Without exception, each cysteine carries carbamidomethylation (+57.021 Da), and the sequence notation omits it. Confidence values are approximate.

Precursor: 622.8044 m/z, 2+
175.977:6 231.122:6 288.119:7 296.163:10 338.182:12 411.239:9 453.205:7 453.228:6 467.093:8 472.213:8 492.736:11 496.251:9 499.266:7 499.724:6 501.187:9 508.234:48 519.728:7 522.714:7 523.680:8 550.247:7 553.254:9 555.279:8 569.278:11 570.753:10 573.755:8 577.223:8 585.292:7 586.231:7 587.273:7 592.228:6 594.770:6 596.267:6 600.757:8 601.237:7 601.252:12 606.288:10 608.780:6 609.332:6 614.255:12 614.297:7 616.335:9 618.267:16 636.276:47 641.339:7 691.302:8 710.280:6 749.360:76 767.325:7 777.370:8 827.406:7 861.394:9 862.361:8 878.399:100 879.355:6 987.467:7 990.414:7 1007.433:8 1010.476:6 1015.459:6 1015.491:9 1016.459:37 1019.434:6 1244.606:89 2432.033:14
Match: TKHEISEMNR [0.80]
Peak labels:
y_7 878.399
precursor 1244.606
y_6 749.360
y_8 2+ 508.234
y_5 636.276
y_5-H2O 618.267
b_5-H2O 2+ 296.163
b_4 496.251
precursor-NH3 2+ 614.297
y_8 1015.459
y_8-NH3 2+ 499.724
b_5 609.332

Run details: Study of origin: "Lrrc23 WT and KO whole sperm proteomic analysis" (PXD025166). The sample is from Mus musculus. Protease for the digest: trypsin. The peptides were measured on timsTOF Pro.